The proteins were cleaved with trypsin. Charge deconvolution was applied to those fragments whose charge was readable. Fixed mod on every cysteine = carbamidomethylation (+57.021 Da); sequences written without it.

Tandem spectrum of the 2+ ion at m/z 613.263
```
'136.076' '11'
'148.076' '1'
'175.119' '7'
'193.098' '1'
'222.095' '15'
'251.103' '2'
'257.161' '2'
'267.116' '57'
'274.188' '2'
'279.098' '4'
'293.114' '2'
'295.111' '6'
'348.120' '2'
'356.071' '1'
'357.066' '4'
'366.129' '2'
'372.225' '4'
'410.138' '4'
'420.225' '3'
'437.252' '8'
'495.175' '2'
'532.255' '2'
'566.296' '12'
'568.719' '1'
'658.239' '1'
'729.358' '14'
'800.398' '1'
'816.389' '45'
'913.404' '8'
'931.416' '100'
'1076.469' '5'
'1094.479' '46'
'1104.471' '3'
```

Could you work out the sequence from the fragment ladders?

A neutral mass of 1224.511 Da follows from the precursor at m/z 613.263 with charge 2+.

Reading from the C-terminal end, the y series starts at water plus a proton (19.018):
y1 175.119: +156.101 = R
y2 274.188: +99.069 = V
y3 437.252: +163.064 = Y
y4 566.296: +129.044 = E
y5 729.358: +163.062 = Y
y6 816.389: +87.031 = S
y7 931.416: +115.027 = D
y8 1094.479: +163.063 = Y
How far from the last y ion to MH+? 131.04 = M

Beginning at a proton (1.007), read the b ions from the N-terminus:
b2 295.111: +294.104 = possibly F + M(+15.99), or M + Y (order not shown)
b3 410.138: +115.027 = D

The matching sequence is MYDSYEYVR, which has a calculated mass of 1224.512 Da.

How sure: 0.99
Identified fragments:
* 136.076 = imm Y
* 175.119 = y1
* 251.103 = internal SY
* 257.161 = y2-NH3
* 267.116 = a2
* 274.188 = y2
* 279.098 = internal YD
* 293.114 = internal YE
* 295.111 = b2
* 348.120 = internal YDS-H2O
* 366.129 = internal YDS
* 410.138 = b3
* 420.225 = y3-NH3
* 437.252 = y3
* 495.175 = internal DSYE
* 566.296 = y4
* 729.358 = y5
* 816.389 = y6
* 913.404 = y7-H2O
* 931.416 = y7
* 1076.469 = y8-H2O
* 1094.479 = y8